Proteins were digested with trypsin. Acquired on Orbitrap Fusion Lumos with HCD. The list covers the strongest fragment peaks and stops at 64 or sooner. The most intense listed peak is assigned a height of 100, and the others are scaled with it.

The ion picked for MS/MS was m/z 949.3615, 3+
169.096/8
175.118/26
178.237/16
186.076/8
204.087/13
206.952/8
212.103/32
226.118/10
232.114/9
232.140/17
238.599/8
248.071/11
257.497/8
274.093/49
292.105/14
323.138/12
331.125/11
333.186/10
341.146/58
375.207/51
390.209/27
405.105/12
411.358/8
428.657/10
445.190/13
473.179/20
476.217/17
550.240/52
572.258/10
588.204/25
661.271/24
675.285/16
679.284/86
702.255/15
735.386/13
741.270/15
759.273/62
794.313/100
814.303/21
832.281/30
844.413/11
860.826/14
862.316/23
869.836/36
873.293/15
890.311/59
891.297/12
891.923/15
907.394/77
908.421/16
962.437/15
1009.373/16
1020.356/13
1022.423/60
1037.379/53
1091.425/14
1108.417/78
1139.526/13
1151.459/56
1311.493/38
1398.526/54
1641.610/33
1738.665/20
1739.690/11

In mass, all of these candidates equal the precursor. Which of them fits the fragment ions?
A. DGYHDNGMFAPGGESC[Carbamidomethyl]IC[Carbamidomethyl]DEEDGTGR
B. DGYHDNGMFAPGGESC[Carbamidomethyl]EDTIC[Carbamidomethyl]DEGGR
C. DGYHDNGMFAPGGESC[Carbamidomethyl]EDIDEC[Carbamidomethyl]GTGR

Selected: C, DGYHDNGMFAPGGESC[Carbamidomethyl]EDIDEC[Carbamidomethyl]GTGR.

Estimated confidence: high, 99%
Assigned peaks: internal AP = 169.096 | y1+ = 175.118 | internal PGG = 212.103 | internal APG = 226.118 | y2+ = 232.140 | internal SC[Carbamidomethyl] = 248.071 | internal GGES = 331.125 | y3+ = 333.186 | internal PGGE = 341.146 | y4+ = 390.209 | internal C[Carbamidomethyl]ED = 405.105 | b4+ = 473.179 | y5+ = 550.240 | b5+ = 588.204 | y6-H2O+ = 661.271 | y6+ = 679.284 | b7+ = 759.273 | y7+ = 794.313 | y16-H2O++ = 860.826 | a8+ = 862.316 | y16++ = 869.836 | b8+ = 890.311 | y8+ = 907.394 | b9-NH3+ = 1020.356 | y9+ = 1022.423 | b9+ = 1037.379 | b10+ = 1108.417 | y10+ = 1151.459 | y11+ = 1311.493 | y12+ = 1398.526 | y15+ = 1641.610 | y16+ = 1738.665